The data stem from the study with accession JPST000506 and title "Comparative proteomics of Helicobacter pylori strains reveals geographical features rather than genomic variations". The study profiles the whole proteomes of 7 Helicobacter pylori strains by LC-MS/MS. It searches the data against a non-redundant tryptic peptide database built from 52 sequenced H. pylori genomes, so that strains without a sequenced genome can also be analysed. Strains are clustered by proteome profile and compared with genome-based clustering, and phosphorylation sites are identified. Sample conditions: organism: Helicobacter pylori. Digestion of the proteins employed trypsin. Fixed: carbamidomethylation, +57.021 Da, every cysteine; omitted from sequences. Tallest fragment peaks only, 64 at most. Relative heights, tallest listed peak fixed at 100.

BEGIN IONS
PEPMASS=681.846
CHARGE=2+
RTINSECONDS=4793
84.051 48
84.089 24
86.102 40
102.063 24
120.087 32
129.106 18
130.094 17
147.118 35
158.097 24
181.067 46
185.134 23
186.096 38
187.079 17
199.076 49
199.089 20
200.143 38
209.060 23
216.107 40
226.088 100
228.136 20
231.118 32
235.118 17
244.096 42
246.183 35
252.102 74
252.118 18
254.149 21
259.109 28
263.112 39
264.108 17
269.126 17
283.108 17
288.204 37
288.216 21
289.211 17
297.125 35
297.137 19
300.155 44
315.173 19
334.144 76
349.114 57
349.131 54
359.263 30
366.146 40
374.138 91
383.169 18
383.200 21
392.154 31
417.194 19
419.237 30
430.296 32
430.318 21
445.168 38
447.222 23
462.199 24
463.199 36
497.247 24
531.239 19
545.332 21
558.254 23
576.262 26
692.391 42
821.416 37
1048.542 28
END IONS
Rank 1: ENANIEFDALVK
Conf.: 99%
Also possible: n/a
Mods: none; Chemical formula: C60H95N15O21; Cleavages seen: 9 of 11; Measured neutral mass: 1361.677 Da
Peak labels:
226.09  b(2)-H2O
300.16  int(DAL)
244.10  b(2)
692.39  y(6)
821.42  y(7)
147.12  y(1)
246.18  y(2)
297.13  b(3)-H2O
430.30  y(4)
359.26  y(3)
1048.54  y(9)
447.22  int(FDAL)
545.33  y(5)